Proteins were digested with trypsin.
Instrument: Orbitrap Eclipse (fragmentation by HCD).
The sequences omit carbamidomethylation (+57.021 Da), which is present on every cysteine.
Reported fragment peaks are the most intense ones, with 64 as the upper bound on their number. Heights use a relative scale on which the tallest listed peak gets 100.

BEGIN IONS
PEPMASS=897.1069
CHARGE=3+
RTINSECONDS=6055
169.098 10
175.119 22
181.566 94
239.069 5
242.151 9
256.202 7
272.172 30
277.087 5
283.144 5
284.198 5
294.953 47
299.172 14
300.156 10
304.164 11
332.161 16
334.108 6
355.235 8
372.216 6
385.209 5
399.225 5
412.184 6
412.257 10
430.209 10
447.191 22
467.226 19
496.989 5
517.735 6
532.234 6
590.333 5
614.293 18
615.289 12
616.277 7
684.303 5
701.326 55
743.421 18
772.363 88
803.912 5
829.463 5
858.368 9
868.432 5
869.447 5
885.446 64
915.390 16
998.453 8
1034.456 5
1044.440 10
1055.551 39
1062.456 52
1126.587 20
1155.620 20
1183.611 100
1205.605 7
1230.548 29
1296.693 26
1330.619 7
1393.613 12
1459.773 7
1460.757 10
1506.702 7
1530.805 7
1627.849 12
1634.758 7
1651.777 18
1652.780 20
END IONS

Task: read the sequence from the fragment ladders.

Converting the precursor at m/z 897.1069 (3+) to neutral mass gives 2688.299 Da.

y-ion ladder, read starting at the C-terminus, from H2O plus a proton (19.018):
y1 175.119: +156.101 = R
y2 304.164: +129.045 = E
y3 467.226: +163.062 = Y
y4 614.293: +147.067 = F
y5 701.326: +87.033 = S
y6 772.363: +71.037 = A
y7 885.446: +113.083 = L/I
y? 1055.551: +170.105 = maybe A + V, or G + L/I; order not shown
y? 1126.587: +71.036 = A
y? 1183.611: +57.024 = G
y? 1296.693: +113.082 = L/I
y? 1459.773: +163.080 = Y
y? 1530.805: +71.032 = A
y? 1627.849: +97.044 = P
What remains between the final y ion and the whole peptide (MH+)? 1061.46 = an unassigned stretch

b series, reading in from the N-terminus, initial value a proton (1.007):
b? 300.156: +299.149 = maybe L/I + W; order not shown
b? 447.191: +147.035 = M(+15.99)
b? 858.368: +411.177 = an unassigned stretch
b? 915.390: +57.022 = G
b? 1062.456: +147.066 = F
b? 1230.548: +168.092 = maybe A + P; order not shown
b? 1393.613: +163.065 = Y
b? 1506.702: +113.089 = L/I
b? 1634.758: +128.056 = maybe Q, or A + G; order not shown

So far the sequence reads (299.149 Da)M[Oxidation](411.177 Da)GFPAYLGA(170.105 Da)LASFYER, with masses in place of the unread parts. Each L may be isoleucine.

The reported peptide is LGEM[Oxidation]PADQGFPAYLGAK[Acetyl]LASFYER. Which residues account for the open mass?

LGE accounts for the 299.149 gap (calc. 299.148).
PADQ accounts for the 411.177 gap (calc. 411.175).
K[Acetyl] accounts for the 170.105 gap (calc. 170.106).
Total: 2688.289 Da calculated, 2688.299 Da from the precursor.

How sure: 0.99
Peaks accounted for: y(1) (175.119), y(2) (304.164), y(3) (467.226), y(4) (614.293), y(5) (701.326), y(6) (772.363), y(7) (885.446), y(8) (1055.551), y(9) (1126.587), y(10) (1183.611), y(11) (1296.693), y(12) (1459.773), y(13) (1530.805), y(14) (1627.849), b(3) (300.156), b(4) (447.191), b(8) (858.368), b(9) (915.390), b(10) (1062.456), b(12) (1230.548), b(13) (1393.613), b(14) (1506.702), b(16) (1634.758), y(5)-NH3 (684.303), b(10)-CH4SO (998.453), b(10)-H2O (1044.440), a(10) (1034.456), PA internal (169.098), AK[Acetyl] internal (242.151), K[Acetyl]L-CO internal (256.202), EM[Oxidation] internal (277.087), K[Acetyl]L internal (284.198), GAK[Acetyl] internal (299.172), PAY internal (332.161), GEM[Oxidation] internal (334.108), AK[Acetyl]L internal (355.235), PADQ internal (412.184), LGAK[Acetyl] internal (412.257), QGFP internal (430.209), PADQGF internal (616.277)